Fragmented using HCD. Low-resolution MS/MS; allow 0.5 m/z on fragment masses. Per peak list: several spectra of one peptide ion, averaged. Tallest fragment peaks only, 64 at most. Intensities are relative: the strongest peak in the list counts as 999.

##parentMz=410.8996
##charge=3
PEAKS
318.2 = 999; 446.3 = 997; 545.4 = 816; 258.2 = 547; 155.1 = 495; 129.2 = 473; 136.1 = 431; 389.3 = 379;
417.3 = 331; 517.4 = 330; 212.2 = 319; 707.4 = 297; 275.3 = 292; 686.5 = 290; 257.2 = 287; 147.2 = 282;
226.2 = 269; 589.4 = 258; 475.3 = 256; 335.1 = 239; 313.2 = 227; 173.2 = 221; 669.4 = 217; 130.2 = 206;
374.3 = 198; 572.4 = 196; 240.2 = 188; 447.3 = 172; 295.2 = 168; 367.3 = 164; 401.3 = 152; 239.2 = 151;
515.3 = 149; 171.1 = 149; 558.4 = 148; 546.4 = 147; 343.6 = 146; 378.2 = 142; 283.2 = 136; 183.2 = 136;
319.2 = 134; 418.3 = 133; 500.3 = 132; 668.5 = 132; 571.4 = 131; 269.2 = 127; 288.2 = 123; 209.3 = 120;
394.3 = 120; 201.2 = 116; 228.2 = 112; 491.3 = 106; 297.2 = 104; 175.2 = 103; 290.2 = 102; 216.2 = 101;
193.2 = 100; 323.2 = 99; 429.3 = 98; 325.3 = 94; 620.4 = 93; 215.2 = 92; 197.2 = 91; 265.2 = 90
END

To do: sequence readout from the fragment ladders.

The precursor appears at m/z 410.8996 with charge 3+; its neutral mass is 1229.677 Da.

The y series goes from the C-terminus, and its starting value is water plus a proton (19.018):
y1 147.2: +128.2 = K/Q
y2 275.3: +128.1 = K/Q
y3 374.3: +99.0 = V
y4 475.3: +101.0 = T
y5 589.4: +114.1 = N
y6 686.5: +97.1 = P
Spacing between the final y ion and MH+: 544.2 = a gap that this step does not resolve

b series from the N-terminal end, starting value H+ (1.007):
b2 226.2: +225.2 = perhaps K/Q + P (order unknown)
b3 283.2: +57.0 = G
b4 446.3: +163.1 = Y
b5 545.4: +99.1 = V

From these steps alone: [gap 225.2]GYVPNTV(K/Q)(K/Q).

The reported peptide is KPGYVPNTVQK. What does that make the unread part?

- KP: calculated 225.148, observed 225.2
Peptide mass: 1229.677 Da (calculated).

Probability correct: 99%
Fragment assignments: 147.2 is y1 | 275.3 is y2 | 374.3 is y3 | 475.3 is y4 | 589.4 is y5 | 295.2 is y5++ | 686.5 is y6 | 226.2 is b2 | 283.2 is b3 | 446.3 is b4 | 545.4 is b5 | 129.2 is y1-H2O | 257.2 is y2-H2O | 258.2 is y2-NH3 | 265.2 is b3-H2O | 429.3 is b8++ or b4-NH3 | 136.1 is Y immonium | 447.3 is b4 isotope | 546.4 is b5 isotope